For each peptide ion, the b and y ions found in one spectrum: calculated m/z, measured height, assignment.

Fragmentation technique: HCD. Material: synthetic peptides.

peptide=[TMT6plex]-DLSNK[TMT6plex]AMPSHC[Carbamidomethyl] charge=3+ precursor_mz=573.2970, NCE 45
179.048	56 "y(1)"
316.107	32 "y(2)"
345.197	100 "b(1)"
403.139	6 "y(3)"
458.281	32 "b(2)"
500.192	6 "y(4)"
508.811	89 "b(5)++"
544.329	79 "b(6)++"
545.313	20 "b(3)"
609.849	28 "b(7)++"
658.376	4 "b(8)++"
659.356	10 "b(4)"
701.892	3 "b(9)++"

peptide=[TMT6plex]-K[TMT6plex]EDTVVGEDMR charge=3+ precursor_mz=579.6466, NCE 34
175.119	9 "y(1)"
294.218	2 "b(1)++"
306.159	100 "y(2)"
358.739	5 "b(2)++"
416.252	38 "b(3)++"
421.186	2 "y(3)"
466.776	8 "b(4)++"
516.310	16 "b(5)++"
565.845	14 "b(6)++"
594.355	4 "b(7)++"
607.250	3 "y(5)"
658.877	7 "b(8)++"
706.319	2 "y(6)"
716.390	54 "b(9)++"
781.910	2 "b(10)++"
805.387	1 "y(7)"
906.435	4 "y(8)"

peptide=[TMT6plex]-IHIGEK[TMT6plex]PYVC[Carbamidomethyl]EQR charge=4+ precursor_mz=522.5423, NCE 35
175.119	14 "y(1)"
240.660	22 "b(2)++"
296.629	2 "y(4)++"
297.202	5 "b(3)++"
303.178	20 "y(2)"
325.713	14 "b(4)++"
343.254	35 "b(1)"
379.578	34 "b(6)+++"
390.234	20 "b(5)++"
411.929	7 "b(7)+++"
432.220	7 "y(3)"
466.283	9 "b(8)+++"
476.221	8 "y(7)++"
480.313	100 "b(2)"
499.306	2 "b(9)+++"
568.863	37 "b(6)++"
592.251	34 "y(4)"
593.397	4 "b(3)"
650.419	3 "b(4)"
654.850	17 "y(8)++"
691.319	27 "y(5)"
698.921	7 "b(8)++"
719.372	11 "y(9)++"
747.882	73 "y(10)++"
779.461	5 "b(5)"
804.424	13 "y(11)++"
854.383	20 "y(6)"
951.435	45 "y(7)"

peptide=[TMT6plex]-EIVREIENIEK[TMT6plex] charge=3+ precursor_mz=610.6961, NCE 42
359.213	53 "b(1)"
364.237	28 "b(4)++"
376.276	100 "y(1)"
428.758	23 "b(5)++"
472.297	69 "b(2)"
485.300	6 "b(6)++"
505.318	100 "y(2)"
549.821	32 "b(7)++"
571.365	47 "b(3)"
606.843	50 "b(8)++"
618.402	33 "y(3)"
630.361	4 "y(8)++"
663.385	10 "b(9)++"
679.896	6 "y(9)++"
727.906	22 "b(10)++"
732.445	31 "y(4)"
736.438	17 "y(10)++"
856.509	3 "b(5)"
861.488	21 "y(5)"
974.572	9 "y(6)"
1098.636	5 "b(7)"
1103.615	5 "y(7)"
1212.679	11 "b(8)"
1325.763	2 "b(9)"
1454.805	4 "b(10)"

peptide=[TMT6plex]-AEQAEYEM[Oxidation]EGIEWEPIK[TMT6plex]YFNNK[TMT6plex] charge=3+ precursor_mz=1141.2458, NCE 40
301.207	30 "b(1)"
376.276	54 "y(1)"
430.250	46 "b(2)"
490.319	16 "y(2)"
558.308	54 "b(3)"
604.362	29 "y(3)"
629.346	49 "b(4)"
636.379	14 "y(6)++"
741.448	56 "y(8)++"
751.430	32 "y(4)"
758.388	100 "b(5)"
805.969	7 "y(9)++"
899.009	9 "y(10)++"
914.493	40 "y(5)"
921.452	54 "b(6)"
963.530	6 "y(11)++"
1050.494	63 "b(7)"
1197.530	6 "b(8)"
1271.751	18 "y(6)"
1432.714	5 "y(19)++"
1481.888	25 "y(8)"
1610.931	8 "y(9)"

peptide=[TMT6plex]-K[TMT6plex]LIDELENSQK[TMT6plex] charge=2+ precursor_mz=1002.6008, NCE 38
376.276	71 "y(1)"
504.334	27 "y(2)"
529.337	7 "b(5)++"
585.879	5 "b(6)++"
587.428	88 "b(1)"
591.366	36 "y(3)"
650.400	11 "b(7)++"
700.512	44 "b(2)"
705.409	41 "y(4)"
707.421	7 "b(8)++"
750.937	5 "b(9)++"
813.596	26 "b(3)"
814.967	2 "b(10)++"
834.452	20 "y(5)"
928.623	100 "b(4)"
947.536	20 "y(6)"
1057.666	33 "b(5)"
1076.578	39 "y(7)"
1170.750	14 "b(6)"
1191.605	21 "y(8)"
1299.792	22 "b(7)"
1304.690	14 "y(9)"
1413.835	17 "b(8)"
1417.774	19 "y(10)"
1500.867	5 "b(9)"
1628.926	6 "b(10)"

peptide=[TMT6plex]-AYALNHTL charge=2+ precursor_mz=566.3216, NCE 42
132.102	3 "y(1)"
233.150	5 "y(2)"
301.207	29 "b(1)"
370.208	3 "y(3)"
450.250	3 "b(6)++"
464.271	49 "b(2)"
500.774	3 "b(7)++"
535.308	100 "b(3)"
648.392	62 "b(4)"
762.435	67 "b(5)"

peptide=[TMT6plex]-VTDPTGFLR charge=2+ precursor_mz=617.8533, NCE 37
175.119	13 "y(1)"
329.239	8 "b(1)"
430.286	3 "b(2)"
492.293	1 "y(4)"
545.313	59 "b(3)"
690.393	100 "y(6)"
743.414	2 "b(5)"
800.435	13 "b(6)"
805.420	2 "y(7)"
906.468	7 "y(8)"
947.504	9 "b(7)"
1060.588	3 "b(8)"

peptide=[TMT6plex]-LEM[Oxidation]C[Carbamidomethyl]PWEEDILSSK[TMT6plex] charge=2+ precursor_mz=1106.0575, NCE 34
343.254	60 "b(1)"
376.276	65 "y(1)"
463.308	63 "y(2)"
472.297	100 "b(2)"
550.340	97 "y(3)"
619.332	24 "b(3)"
663.424	58 "y(4)"
776.508	72 "y(5)"
779.363	22 "b(4)"
891.535	30 "y(6)"
1020.577	35 "y(7)"
1062.495	4 "b(6)"
1149.620	19 "y(8)"
1191.538	6 "b(7)"
1335.699	5 "y(9)"
1432.752	66 "y(10)"
1435.607	14 "b(9)"
1592.783	12 "y(11)"